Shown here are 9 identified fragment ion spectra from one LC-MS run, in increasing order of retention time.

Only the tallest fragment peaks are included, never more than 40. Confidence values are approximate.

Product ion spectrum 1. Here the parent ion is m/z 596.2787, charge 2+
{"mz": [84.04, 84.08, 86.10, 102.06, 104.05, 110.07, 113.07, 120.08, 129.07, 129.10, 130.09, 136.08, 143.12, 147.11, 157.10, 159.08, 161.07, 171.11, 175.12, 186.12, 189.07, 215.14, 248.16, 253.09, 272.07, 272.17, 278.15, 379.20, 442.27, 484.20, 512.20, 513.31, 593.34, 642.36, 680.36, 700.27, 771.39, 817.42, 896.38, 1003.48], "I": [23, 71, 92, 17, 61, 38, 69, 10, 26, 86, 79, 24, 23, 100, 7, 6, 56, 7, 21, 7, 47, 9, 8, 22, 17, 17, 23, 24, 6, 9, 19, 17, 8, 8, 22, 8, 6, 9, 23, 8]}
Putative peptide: GMADHSTITMK
Confidence: 99%
Assignments:
* 147.11 = y1
* 278.15 = y2
* 379.20 = y3
* 593.34 = y5
* 680.36 = y6
* 817.42 = y7
* 1003.48 = y9
* 189.07 = b2
* 512.20 = b5
* 700.27 = b7
* 129.10 = y1-H2O
* 130.09 = y1-NH3
* 896.38 = b9-H2O
* 161.07 = a2
* 484.20 = a5
* 215.14 = internal TI
* 253.09 = internal DH
* 84.08 = Imm-K-NH3
* 86.10 = Imm-L/I
* 104.05 = Imm-M
* 110.07 = Imm-H

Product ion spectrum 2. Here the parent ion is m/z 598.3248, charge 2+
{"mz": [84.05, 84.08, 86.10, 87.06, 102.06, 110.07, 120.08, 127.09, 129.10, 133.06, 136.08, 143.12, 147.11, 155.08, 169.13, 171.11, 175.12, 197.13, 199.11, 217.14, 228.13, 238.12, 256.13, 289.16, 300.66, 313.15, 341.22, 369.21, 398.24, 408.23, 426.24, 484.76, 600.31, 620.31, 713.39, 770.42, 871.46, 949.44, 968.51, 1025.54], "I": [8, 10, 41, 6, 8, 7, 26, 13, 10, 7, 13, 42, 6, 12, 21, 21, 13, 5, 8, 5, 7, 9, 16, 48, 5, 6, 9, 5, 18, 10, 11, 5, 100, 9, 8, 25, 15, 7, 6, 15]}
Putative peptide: AVGPTGLPVDNR
Confidence: 99%
Assignments:
* 175.12 = y1
* 289.16 = y2
* 600.31 = y5
* 713.39 = y6
* 770.42 = y7
* 871.46 = y8
* 968.51 = y9
* 484.76 = y9++
* 1025.54 = y10
* 171.11 = b2
* 228.13 = b3
* 426.24 = b5
* 408.23 = b5-H2O
* 143.12 = a2
* 398.24 = a5
* 127.09 = internal GP-CO
* 155.08 = internal GP
* 169.13 = internal PV-CO
* 197.13 = internal PV
* 199.11 = internal PT
* 238.12 = internal GPT-H2O
* 256.13 = internal GPT
* 313.15 = internal GPTG
* 369.21 = internal PTGL
* 86.10 = Imm-L/I
* 87.06 = Imm-N

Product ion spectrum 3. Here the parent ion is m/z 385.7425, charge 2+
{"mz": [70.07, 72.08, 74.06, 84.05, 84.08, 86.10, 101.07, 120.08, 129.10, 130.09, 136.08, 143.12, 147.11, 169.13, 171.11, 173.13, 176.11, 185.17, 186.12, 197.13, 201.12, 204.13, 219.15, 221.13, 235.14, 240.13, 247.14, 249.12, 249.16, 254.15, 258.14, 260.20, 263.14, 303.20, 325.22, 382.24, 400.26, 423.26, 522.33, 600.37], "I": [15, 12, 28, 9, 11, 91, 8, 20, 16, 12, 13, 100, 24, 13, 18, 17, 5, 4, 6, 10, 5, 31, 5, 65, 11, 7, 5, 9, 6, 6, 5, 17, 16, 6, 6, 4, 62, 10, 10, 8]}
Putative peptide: GLSIPVGK
Confidence: 99%
Assignments:
* 147.11 = y1
* 204.13 = y2
* 303.20 = y3
* 400.26 = y4
* 600.37 = y6
* 171.11 = b2
* 258.14 = b3
* 129.10 = y1-H2O
* 130.09 = y1-NH3
* 186.12 = y2-H2O
* 382.24 = y4-H2O
* 240.13 = b3-H2O
* 143.12 = a2
* 169.13 = internal PV-CO
* 173.13 = internal LS-CO
* 197.13 = internal PV
* 201.12 = internal LS
* 254.15 = internal PVG
* 70.07 = Imm-P
* 72.08 = Imm-V
* 84.08 = Imm-K-NH3
* 86.10 = Imm-L/I

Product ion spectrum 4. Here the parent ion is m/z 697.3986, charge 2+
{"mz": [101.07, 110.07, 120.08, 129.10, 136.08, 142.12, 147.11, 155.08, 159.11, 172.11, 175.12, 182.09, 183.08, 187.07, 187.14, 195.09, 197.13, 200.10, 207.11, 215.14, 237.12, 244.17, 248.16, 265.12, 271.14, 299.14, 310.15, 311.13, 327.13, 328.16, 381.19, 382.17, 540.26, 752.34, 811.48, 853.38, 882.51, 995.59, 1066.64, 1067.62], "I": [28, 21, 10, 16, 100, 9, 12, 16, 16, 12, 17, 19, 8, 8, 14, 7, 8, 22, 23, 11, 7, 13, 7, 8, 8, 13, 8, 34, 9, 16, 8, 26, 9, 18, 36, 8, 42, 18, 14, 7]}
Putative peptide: QAQALAGGPLIQAR
Confidence: 90%
Assignments:
* 175.12 = y1
* 811.48 = y8
* 882.51 = y9
* 995.59 = y10
* 1066.64 = y11
* 200.10 = b2
* 328.16 = b3
* 182.09 = b2-H2O
* 183.08 = b2-NH3
* 310.15 = b3-H2O
* 311.13 = b3-NH3
* 381.19 = b4-H2O
* 382.17 = b4-NH3
* 101.07 = a1
* 172.11 = a2
* 155.08 = internal GP
* 271.14 = internal AQA

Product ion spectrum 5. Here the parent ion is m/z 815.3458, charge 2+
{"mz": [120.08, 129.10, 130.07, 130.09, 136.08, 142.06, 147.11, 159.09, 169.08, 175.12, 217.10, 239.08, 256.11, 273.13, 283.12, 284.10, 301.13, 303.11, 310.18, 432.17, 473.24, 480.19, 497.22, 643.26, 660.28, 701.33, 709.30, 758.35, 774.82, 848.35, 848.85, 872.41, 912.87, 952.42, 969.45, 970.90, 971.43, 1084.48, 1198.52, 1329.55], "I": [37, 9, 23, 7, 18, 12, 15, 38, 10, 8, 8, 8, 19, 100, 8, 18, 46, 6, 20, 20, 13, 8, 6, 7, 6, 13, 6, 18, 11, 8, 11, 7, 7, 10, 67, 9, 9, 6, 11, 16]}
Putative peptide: NWMNDPNGPMYYK
Confidence: 99%
Assignments:
* 147.11 = y1
* 310.18 = y2
* 473.24 = y3
* 701.33 = y5
* 758.35 = y6
* 969.45 = y8
* 1084.48 = y9
* 1198.52 = y10
* 1329.55 = y11
* 301.13 = b2
* 432.17 = b3
* 129.10 = y1-H2O
* 130.09 = y1-NH3
* 952.42 = y8-NH3
* 283.12 = b2-H2O
* 284.10 = b2-NH3
* 273.13 = a2
* 497.22 = internal PNGPM
* 660.28 = internal PNGPMY
* 136.08 = Imm-Y
* 159.09 = Imm-W

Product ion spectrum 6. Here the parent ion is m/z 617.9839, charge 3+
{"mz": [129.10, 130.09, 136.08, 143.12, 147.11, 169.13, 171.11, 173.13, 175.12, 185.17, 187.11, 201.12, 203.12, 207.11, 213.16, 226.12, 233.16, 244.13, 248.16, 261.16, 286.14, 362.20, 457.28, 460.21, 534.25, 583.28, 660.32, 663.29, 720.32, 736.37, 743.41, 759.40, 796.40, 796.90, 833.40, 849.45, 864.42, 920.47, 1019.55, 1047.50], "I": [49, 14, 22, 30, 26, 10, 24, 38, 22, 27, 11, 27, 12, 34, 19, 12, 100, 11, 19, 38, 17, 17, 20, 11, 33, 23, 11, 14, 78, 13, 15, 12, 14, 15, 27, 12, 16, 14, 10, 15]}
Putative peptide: FLSLTDKDVLGEGDNTK
Confidence: 99%
Assignments:
* 147.11 = y1
* 248.16 = y2
* 362.20 = y3
* 534.25 = y5
* 663.29 = y6
* 720.32 = y7
* 833.40 = y8
* 1047.50 = y10
* 796.40 = y15++
* 261.16 = b2
* 920.47 = b8
* 1019.55 = b9
* 129.10 = y1-H2O
* 130.09 = y1-NH3
* 460.21 = y4-NH3
* 233.16 = a2
* 143.12 = internal LG-CO
* 171.11 = internal LG
* 173.13 = internal LS-CO
* 185.17 = internal VL-CO
* 201.12 = internal LS
* 213.16 = internal VL
* 244.13 = internal DK
* 796.90 = y15++ iso1

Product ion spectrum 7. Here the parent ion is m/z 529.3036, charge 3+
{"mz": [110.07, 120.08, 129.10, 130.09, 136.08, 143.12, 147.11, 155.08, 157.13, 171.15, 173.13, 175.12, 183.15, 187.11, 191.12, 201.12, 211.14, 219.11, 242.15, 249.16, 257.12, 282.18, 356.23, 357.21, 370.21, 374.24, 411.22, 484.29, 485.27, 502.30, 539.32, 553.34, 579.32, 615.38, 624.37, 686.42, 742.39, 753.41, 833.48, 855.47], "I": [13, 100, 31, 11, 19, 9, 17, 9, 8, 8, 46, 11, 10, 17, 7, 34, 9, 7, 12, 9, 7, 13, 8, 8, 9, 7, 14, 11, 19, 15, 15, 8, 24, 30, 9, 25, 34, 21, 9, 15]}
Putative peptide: DVKPIAEFALQQVK
Confidence: 99%
Assignments:
* 147.11 = y1
* 374.24 = y3
* 502.30 = y4
* 615.38 = y5
* 686.42 = y6
* 833.48 = y7
* 553.34 = b5
* 624.37 = b6
* 753.41 = b7
* 129.10 = y1-H2O
* 130.09 = y1-NH3
* 356.23 = y3-H2O
* 357.21 = y3-NH3
* 484.29 = y4-H2O
* 485.27 = y4-NH3
* 187.11 = a2
* 183.15 = internal PI-CO
* 191.12 = internal FA-CO
* 211.14 = internal PI
* 219.11 = internal FA
* 242.15 = internal LQ
* 257.12 = internal QQ
* 282.18 = internal PIA
* 370.21 = internal LQQ
* 411.22 = internal PIAE
* 120.08 = Imm-F

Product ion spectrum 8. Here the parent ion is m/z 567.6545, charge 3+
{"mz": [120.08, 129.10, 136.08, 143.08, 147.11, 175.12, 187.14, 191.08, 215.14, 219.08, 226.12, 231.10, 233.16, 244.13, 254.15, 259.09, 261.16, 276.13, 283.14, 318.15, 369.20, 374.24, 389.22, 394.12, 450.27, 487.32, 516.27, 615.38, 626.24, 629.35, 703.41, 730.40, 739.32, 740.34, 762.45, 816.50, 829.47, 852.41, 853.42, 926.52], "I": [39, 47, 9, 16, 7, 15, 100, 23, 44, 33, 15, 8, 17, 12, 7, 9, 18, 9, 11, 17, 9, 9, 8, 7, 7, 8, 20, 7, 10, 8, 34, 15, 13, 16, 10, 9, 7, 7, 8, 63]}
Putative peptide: TLLFGDKPVTIFGHR
Confidence: 99%
Assignments:
* 175.12 = y1
* 369.20 = y3
* 516.27 = y4
* 629.35 = y5
* 730.40 = y6
* 829.47 = y7
* 926.52 = y8
* 215.14 = b2
* 187.14 = a2
* 244.13 = internal DK
* 120.08 = Imm-F

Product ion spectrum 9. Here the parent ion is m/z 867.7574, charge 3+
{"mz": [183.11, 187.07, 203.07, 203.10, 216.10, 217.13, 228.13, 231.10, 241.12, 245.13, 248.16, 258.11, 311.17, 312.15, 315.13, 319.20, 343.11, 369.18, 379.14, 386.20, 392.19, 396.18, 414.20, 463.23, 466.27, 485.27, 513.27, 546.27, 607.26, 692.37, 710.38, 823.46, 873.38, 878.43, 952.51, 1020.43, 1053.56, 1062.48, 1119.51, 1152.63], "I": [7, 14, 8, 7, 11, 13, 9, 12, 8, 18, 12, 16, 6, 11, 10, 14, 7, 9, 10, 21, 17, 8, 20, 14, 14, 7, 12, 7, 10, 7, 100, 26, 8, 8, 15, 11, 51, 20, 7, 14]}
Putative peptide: GEAGVVEC(cam)AFVDSQVTELPFFATK
Confidence: 99%
Assignments:
* 248.16 = y2
* 319.20 = y3
* 466.27 = y4
* 710.38 = y6
* 823.46 = y7
* 952.51 = y8
* 1053.56 = y9
* 1152.63 = y10
* 187.07 = b2
* 258.11 = b3
* 315.13 = b4
* 414.20 = b5
* 513.27 = b6
* 873.38 = b9
* 1020.43 = b10
* 1119.51 = b11
* 692.37 = y6-H2O
* 396.18 = b5-H2O
* 386.20 = a5
* 485.27 = a6
* 203.07 = internal DS
* 203.10 = internal TE-CO
* 216.10 = internal SQ
* 217.13 = internal PF-CO
* 228.13 = internal QV
* 231.10 = internal TE
* 245.13 = internal PF
* 379.14 = internal C(cam)AF
* 392.19 = internal PFF
* 463.23 = internal PFFA

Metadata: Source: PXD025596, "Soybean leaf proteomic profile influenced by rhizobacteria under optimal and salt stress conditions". The sample was taken from Glycine max. Leaf protein extracted with a plant total protein kit after methanol/acetone washes, tryptic digestion, shotgun LC-MS/MS on Orbitrap, Mascot search against soybean RefSeq. Enzyme used for proteolysis: trypsin. Run on Q Exactive HF.